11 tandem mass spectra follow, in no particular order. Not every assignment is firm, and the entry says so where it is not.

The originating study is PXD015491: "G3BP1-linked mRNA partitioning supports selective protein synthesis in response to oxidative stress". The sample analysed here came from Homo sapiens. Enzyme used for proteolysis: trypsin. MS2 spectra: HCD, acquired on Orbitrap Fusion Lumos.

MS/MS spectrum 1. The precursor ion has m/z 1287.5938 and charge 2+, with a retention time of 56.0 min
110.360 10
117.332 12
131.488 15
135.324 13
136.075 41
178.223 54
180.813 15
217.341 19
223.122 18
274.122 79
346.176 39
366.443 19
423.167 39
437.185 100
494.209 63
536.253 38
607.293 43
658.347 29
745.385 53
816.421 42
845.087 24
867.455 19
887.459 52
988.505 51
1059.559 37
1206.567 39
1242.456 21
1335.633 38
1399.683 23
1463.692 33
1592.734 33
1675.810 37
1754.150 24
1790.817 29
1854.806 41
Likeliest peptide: LC[Carbamidomethyl]YVALDFEQEM[Oxidation]ATAASSSSLEK[Label:13C(6)15N(2)] (0.99)
Calculated monoisotopic mass: 2573.1757 Da
Explained intensity: 73%
Fragment assignments: y6 at 658.347, y7 at 745.385, y8 at 816.421, y9 at 887.459, y10 at 988.505, y11 at 1059.559, y12 at 1206.567, y13 at 1335.633, y14 at 1463.692, y15 at 1592.734, y17 at 1854.806, b2 at 274.122, b3 at 437.185, b4 at 536.253, b5 at 607.293, y14-CH4SO at 1399.683, y17-CH4SO at 1790.817, int. C[Carbamidomethyl]YV at 423.167, int. C[Carbamidomethyl]YVA at 494.209, immonium Y at 136.075

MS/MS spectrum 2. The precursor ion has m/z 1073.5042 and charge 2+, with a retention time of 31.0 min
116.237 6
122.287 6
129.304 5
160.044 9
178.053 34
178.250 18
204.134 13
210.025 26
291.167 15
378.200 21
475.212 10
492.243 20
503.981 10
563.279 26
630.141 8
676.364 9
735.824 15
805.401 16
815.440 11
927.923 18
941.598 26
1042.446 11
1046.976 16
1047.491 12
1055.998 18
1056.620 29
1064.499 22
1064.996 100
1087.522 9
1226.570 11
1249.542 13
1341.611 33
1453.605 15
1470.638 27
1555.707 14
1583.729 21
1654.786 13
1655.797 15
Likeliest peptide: [Carbamidomethyl]-QAQQERDELADEIANSSGK (0.25); else QAQQERD[Carbamidomethyl]ELADEIANSSGK (0.10); else QAQQE[Carbamidomethyl]RDELADEIANSSGK (0.10); else QAQQERDE[Carbamidomethyl]LADEIANSSGK (0.10)
Fragment assignments (first sequence): y2 at 204.134, y3 at 291.167, y4 at 378.200, y5 at 492.243, y6 at 563.279, y7 at 676.364, y8 at 805.401, b8 at 1042.446, b10 at 1226.570, b11 at 1341.611, b12 at 1470.638, b12^2 at 735.824, b13 at 1583.729, b14 at 1654.786, y5-NH3 at 475.212, y11-NH3 at 1087.522, b12-NH3 at 1453.605, parent-H2O^2 at 1064.499, parent-NH3^2 at 1064.996, b14 M+1 at 1655.797

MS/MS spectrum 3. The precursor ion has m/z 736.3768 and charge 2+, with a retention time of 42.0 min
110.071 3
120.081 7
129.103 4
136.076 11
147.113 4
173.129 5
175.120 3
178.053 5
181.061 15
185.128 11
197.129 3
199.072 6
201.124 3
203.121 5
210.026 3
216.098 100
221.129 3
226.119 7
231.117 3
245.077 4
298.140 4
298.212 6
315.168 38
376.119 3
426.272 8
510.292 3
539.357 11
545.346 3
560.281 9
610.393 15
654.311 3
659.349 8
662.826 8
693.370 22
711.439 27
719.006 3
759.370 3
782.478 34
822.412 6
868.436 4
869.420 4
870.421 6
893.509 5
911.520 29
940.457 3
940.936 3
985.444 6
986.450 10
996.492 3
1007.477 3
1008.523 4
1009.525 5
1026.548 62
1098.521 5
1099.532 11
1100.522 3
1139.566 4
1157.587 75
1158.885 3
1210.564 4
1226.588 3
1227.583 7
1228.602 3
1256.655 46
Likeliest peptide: SQVMDEATALQLR[Label:13C(6)15N(4)] (0.99)
Calculated monoisotopic mass: 1470.7376 Da
Explained intensity: 68%
Source protein: Plectin (PLEC, Q15149)
Fragment assignments: y1 at 185.128, y2 at 298.212, y3 at 426.272, y4 at 539.357, y5 at 610.393, y6 at 711.439, y7 at 782.478, y8 at 911.520, y9 at 1026.548, y10 at 1157.587, y11 at 1256.655, b2 at 216.098, b3 at 315.168, y8-H2O at 893.509, y9-NH3 at 1009.525, b2-NH3 at 199.072, b3-NH3 at 298.140, int. VM-CO at 203.121, int. VM at 231.117, int. DE at 245.077, int. MDE at 376.119

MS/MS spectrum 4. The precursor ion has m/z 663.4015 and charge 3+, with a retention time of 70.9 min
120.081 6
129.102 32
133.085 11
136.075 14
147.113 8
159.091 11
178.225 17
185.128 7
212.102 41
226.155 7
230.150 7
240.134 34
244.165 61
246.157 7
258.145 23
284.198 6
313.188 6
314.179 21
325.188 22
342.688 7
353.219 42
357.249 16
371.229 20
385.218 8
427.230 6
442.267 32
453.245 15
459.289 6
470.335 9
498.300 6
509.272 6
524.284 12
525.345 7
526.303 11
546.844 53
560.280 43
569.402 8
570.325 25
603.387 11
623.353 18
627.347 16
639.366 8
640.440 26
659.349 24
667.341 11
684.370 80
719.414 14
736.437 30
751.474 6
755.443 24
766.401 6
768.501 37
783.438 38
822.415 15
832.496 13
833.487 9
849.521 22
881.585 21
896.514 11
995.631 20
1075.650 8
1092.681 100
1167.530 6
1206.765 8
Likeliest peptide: [Carbamidomethyl]-VTIAQGGVLPNIQAVLLPK (0.70)
Fragment assignments: y1 at 147.113, y2 at 244.165, y3 at 357.249, y4 at 470.335, y5 at 569.402, y6 at 640.440, y7 at 768.501, y8 at 881.585, y9 at 995.631, y10 at 1092.681, y10^2 at 546.844, y11^2 at 603.387, b2 at 258.145, b3 at 371.229, b4 at 442.267, b5 at 570.325, b6 at 627.347, b7 at 684.370, b8 at 783.438, b9 at 896.514, y2-H2O at 226.155, y7-NH3 at 751.474, y10-NH3 at 1075.650, b2-H2O at 240.134, b3-H2O at 353.219, b7-NH3 at 667.341, a1 at 129.102, a2 at 230.150, a8 at 755.443, int. IA at 185.128, int. PN at 212.102, int. AVL at 284.198, int. IAQ at 313.188, int. LPN at 325.188, int. NIQA at 427.230, int. PNIQ at 453.245, int. PNIQA at 524.284, int. PNIQAV at 623.353

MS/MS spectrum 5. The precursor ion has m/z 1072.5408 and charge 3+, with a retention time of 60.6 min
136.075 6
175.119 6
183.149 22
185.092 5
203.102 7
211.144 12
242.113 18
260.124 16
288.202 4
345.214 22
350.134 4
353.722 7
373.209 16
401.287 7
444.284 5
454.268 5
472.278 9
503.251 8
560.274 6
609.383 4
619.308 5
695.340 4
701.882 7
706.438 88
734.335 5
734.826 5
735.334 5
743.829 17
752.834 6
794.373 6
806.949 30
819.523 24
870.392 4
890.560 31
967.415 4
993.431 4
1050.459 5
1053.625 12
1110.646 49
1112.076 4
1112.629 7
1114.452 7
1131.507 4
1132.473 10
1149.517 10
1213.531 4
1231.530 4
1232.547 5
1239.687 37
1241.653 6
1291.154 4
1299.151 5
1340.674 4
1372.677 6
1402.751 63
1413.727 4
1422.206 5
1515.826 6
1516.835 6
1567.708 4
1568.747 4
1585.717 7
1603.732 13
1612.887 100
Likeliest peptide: TTGIVM[Oxidation]DSGDGVTH[Oxidation]TVPIYEGYALPHAILR (0.70)
Fragment assignments: y1 at 175.119, y2 at 288.202, y3 at 401.287, y5 at 609.383, y6 at 706.438, y6^2 at 353.722, y7 at 819.523, y8 at 890.560, y9 at 1053.625, y10 at 1110.646, y11 at 1239.687, y12 at 1402.751, y12^2 at 701.882, y13 at 1515.826, y14 at 1612.887, y14^2 at 806.949, y23^2 at 1241.653, y24^2 at 1299.151, y25^2 at 1372.677, y26^2 at 1422.206, b2 at 203.102, b3 at 260.124, b4 at 373.209, b5 at 472.278, b6 at 619.308, b7 at 734.335, b10 at 993.431, b12 at 1149.517, b15^2 at 752.834, b16 at 1603.732, y6-NH3^2 at 345.214, y25-CH4SO^2 at 1340.674, b2-H2O at 185.092, b3-H2O at 242.113, b5-H2O at 454.268, b12-H2O at 1131.507, b13-H2O at 1232.547, b15-H2O^2 at 743.829, b16-H2O at 1585.717, a5 at 444.284, int. PI-CO at 183.149, int. PI at 211.144, int. YEG at 350.134, int. PIYE at 503.251, int. PIYEG at 560.274, immonium Y at 136.075, y13 M+1 at 1516.835

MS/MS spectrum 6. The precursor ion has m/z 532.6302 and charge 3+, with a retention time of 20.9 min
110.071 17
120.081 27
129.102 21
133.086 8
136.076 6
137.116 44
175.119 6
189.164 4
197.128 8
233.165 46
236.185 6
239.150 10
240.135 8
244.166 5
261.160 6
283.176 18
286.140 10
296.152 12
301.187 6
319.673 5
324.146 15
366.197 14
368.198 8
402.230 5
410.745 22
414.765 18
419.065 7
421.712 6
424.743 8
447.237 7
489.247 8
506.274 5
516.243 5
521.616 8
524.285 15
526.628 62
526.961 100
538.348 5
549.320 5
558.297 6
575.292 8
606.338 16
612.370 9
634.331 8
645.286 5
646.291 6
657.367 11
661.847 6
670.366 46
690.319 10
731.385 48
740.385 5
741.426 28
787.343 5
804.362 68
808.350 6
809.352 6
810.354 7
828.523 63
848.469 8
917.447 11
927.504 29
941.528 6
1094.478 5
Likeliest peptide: QKQNRPIPQW[Dioxidation]IR (0.90)
Calculated monoisotopic mass: 1594.8692 Da
Explained intensity: 39%
Fragment assignments: y1 at 175.119, y3 at 506.274, y4 at 634.331, y5 at 731.385, y5^2 at 366.197, y7 at 941.528, y8^2 at 549.320, y9^2 at 606.338, y10^2 at 670.366, y3-NH3 at 489.247, y10-NH3^2 at 661.847, b2-H2O at 239.150, b2-NH3 at 240.135, b2-H2O^2 at 120.081, b3-NH3 at 368.198, b5-NH3^2 at 319.673, b7-NH3 at 848.469, b7-NH3^2 at 424.743, parent-H2O^3 at 526.628, parent-NH3^3 at 526.961

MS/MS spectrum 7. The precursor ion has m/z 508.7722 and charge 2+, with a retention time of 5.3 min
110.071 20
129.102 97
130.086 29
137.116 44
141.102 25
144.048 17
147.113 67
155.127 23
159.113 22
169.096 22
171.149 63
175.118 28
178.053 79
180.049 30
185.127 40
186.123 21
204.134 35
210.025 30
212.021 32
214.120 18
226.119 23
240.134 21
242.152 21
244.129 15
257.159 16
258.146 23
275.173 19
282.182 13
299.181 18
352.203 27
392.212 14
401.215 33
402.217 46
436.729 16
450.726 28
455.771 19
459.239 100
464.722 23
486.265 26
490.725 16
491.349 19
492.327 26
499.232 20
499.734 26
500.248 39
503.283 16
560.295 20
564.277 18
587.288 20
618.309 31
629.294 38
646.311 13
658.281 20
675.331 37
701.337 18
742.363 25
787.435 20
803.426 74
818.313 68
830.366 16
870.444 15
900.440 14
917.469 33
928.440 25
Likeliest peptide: VNK[Carbamidomethyl]DDIQK (0.35); else VNKD[Carbamidomethyl]DIQK (0.30); else VNKDD[Carbamidomethyl]IQK (0.05)
Fragment assignments (first sequence): y1 at 147.113, y2 at 275.173, y4 at 503.283, y5 at 618.309, y6 at 803.426, y6^2 at 402.217, y7 at 917.469, y7^2 at 459.239, b2 at 214.120, b5 at 629.294, b6 at 742.363, b7 at 870.444, y1-H2O at 129.102, y1-NH3 at 130.086, y2-H2O at 257.159, y2-NH3 at 258.146, y4-NH3 at 486.265, y7-NH3 at 900.440, y7-NH3^2 at 450.726, a2 at 186.123

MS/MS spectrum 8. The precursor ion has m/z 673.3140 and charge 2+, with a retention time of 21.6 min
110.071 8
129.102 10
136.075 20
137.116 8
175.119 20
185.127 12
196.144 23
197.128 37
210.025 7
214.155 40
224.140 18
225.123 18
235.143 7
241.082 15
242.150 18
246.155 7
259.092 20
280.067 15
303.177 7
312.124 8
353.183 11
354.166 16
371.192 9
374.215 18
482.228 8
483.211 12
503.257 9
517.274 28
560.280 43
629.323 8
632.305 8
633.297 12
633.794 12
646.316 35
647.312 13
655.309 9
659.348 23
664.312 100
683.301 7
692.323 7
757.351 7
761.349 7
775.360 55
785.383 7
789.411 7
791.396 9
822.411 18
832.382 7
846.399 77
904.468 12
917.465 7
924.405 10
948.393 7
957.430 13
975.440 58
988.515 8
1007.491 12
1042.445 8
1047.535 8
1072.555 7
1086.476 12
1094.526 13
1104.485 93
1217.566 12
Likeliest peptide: QLEEAEEE[Methyl]AQR (0.60); else QLEEAEE[Methyl]EAQR (0.25)
Source protein: Myosin-9 (MYH9, P35579)
Fragment assignments (first sequence): y1 at 175.119, y2 at 303.177, y3 at 374.215, y4 at 517.274, y5 at 646.316, y6 at 775.360, y7 at 846.399, y8 at 975.440, y9 at 1104.485, y10 at 1217.566, b2 at 242.150, b3 at 371.192, y6-H2O at 757.351, y8-H2O at 957.430, y9-H2O at 1086.476, b2-H2O at 224.140, b2-NH3 at 225.123, b3-H2O at 353.183, b3-NH3 at 354.166, b4-H2O at 482.228, b4-NH3 at 483.211, a2 at 214.155, parent-H2O^2 at 664.312, int. EE-H2O at 241.082, int. EE at 259.092

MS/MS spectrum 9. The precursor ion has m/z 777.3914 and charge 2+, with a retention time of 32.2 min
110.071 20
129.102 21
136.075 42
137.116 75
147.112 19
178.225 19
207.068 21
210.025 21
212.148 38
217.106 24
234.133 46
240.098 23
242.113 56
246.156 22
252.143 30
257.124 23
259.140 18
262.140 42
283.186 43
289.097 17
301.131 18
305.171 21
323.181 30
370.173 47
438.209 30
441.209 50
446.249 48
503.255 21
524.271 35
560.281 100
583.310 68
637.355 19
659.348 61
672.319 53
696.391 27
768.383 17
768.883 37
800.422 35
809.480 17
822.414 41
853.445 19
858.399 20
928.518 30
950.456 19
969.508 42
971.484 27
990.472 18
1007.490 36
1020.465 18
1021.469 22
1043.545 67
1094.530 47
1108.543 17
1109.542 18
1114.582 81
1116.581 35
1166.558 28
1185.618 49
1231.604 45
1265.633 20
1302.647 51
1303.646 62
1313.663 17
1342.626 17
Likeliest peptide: DK[Label:13C(6)15N(2)]ADFC[Carbamidomethyl]IIHYAGK[Label:13C(6)15N(2)] (0.99)
Calculated monoisotopic mass: 1552.7679 Da
Explained intensity: 44%
Fragment assignments: y2 at 212.148, y3 at 283.186, y4 at 446.249, y5 at 583.310, y6 at 696.391, y7 at 809.480, y8 at 969.508, y9 at 1116.581, y10 at 1231.604, y11 at 1302.647, b2 at 252.143, b3 at 323.181, b4 at 438.209, b7 at 858.399, b8 at 971.484, b9 at 1108.543, b11 at 1342.626, y1-H2O at 137.116, b2-H2O at 234.133, b3-H2O at 305.171, parent-H2O^2 at 768.383, parent-NH3^2 at 768.883, int. C[Carbamidomethyl]IIH at 524.271, immonium H at 110.071, immonium Y at 136.075, b9 M+1 at 1109.542, y11 M+1 at 1303.646

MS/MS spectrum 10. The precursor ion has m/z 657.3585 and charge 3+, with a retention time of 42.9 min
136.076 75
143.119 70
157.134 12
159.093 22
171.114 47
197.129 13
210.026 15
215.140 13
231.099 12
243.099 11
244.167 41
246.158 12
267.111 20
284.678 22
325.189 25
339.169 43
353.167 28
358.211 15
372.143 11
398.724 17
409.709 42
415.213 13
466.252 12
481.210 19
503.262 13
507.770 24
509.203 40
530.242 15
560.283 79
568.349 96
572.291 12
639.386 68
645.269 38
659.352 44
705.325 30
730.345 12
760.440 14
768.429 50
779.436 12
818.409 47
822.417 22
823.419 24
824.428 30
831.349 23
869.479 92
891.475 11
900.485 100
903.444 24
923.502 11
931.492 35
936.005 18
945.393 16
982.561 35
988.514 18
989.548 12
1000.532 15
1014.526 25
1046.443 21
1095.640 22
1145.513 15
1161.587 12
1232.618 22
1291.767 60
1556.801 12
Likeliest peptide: VAPEEH[Oxidation]PVLLTEAPLNPK (0.40); else VAP[Oxidation]EEHPVLLTEAPLNPK (0.30)
Fragment assignments (first sequence): y2 at 244.167, y3 at 358.211, y5 at 568.349, y5^2 at 284.678, y6 at 639.386, y7 at 768.429, y8 at 869.479, y9 at 982.561, y10 at 1095.640, y12 at 1291.767, y16^2 at 900.485, y17^2 at 936.005, b2 at 171.114, b9 at 988.514, y16-H2O^2 at 891.475, a2 at 143.119, int. PV at 197.129, int. LT at 215.140, int. TE at 231.099, int. PLN at 325.189, int. PEEH[Oxidation] at 509.203, int. PEEH[Oxidation]PV at 705.325

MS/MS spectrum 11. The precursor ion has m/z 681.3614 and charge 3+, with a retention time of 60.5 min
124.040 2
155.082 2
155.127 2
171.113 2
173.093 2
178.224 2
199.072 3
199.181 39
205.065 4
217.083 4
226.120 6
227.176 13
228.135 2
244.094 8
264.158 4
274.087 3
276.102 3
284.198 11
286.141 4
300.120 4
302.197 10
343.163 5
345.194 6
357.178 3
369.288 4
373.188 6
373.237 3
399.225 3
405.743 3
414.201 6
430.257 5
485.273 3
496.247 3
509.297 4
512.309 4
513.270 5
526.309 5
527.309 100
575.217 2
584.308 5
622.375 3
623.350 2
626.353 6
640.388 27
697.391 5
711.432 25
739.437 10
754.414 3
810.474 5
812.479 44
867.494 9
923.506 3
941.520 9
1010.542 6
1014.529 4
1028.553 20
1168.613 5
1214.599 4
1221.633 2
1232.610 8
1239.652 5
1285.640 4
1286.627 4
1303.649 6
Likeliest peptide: IIGLDQVAGM[Oxidation]SETALPGAFK[Label:13C(6)15N(2)] (0.99)
Calculated monoisotopic mass: 2041.0645 Da
Explained intensity: 86%
Source protein: Myosin-9 (MYH9, P35579)
Fragment assignments: y1 at 155.127, y2 at 302.197, y3 at 373.237, y4 at 430.257, y5 at 527.309, y5^2 at 264.158, y6 at 640.388, y7 at 711.432, y8 at 812.479, y9 at 941.520, y10 at 1028.553, y12 at 1232.610, y13 at 1303.649, b2 at 227.176, b3 at 284.198, b5 at 512.309, b7 at 739.437, b8 at 810.474, b9 at 867.494, b10 at 1014.529, y9-H2O at 923.506, y10-H2O at 1010.542, y12-CH4SO at 1168.613, y12-H2O at 1214.599, y13-CH4SO at 1239.652, y13-H2O at 1285.640, y13-NH3 at 1286.627, a2 at 199.181, int. PG at 155.082, int. IG at 171.113, int. TA at 173.093, int. SE-H2O at 199.072, int. GM[Oxidation] at 205.065, int. SE at 217.083, int. PGA at 226.120, int. QV at 228.135, int. DQ at 244.094, int. AGM[Oxidation] at 276.102, int. GLD at 286.141, int. DQV at 343.163, int. LDQ at 357.178, int. PGAF at 373.188, int. IGLD at 399.225, int. GLDQ at 414.201